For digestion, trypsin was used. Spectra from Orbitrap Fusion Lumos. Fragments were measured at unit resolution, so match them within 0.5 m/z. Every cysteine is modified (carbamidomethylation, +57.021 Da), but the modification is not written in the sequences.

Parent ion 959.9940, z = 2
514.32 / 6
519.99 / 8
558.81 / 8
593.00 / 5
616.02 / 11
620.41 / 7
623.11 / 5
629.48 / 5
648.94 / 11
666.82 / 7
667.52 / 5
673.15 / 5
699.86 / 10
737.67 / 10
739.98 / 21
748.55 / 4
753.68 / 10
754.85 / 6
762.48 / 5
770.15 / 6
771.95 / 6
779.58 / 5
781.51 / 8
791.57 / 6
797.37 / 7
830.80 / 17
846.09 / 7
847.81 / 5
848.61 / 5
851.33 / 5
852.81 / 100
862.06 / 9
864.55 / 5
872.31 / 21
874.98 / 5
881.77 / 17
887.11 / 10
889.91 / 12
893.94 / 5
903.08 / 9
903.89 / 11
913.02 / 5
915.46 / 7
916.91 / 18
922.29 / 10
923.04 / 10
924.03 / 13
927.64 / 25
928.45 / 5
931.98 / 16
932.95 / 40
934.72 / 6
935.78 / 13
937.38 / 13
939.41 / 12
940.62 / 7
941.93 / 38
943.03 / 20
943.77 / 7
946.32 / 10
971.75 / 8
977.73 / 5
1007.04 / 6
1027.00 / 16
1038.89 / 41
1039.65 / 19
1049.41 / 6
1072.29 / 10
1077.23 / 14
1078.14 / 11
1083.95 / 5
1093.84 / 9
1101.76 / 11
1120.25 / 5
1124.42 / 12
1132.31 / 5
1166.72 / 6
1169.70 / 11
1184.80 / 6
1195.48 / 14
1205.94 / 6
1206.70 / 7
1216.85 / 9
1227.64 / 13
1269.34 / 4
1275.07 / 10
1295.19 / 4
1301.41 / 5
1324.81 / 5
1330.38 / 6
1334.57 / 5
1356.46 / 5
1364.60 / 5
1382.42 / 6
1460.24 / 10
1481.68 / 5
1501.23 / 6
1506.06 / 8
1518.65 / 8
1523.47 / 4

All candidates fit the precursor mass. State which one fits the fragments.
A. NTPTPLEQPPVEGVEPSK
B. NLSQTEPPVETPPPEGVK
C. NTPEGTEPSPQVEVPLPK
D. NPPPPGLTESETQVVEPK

A, peptide NTPTPLEQPPVEGVEPSK.

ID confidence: very likely, 95%
Assigned peaks: 753.68 is b7, 754.85 is b7 M+1, 852.81 is y16^2+, 864.55 is b8-17, 881.77 is b8, 941.93 is y9, 943.03 is y9 M+1, 1038.89 is y10, 1166.72 is y11, 1506.06 is y14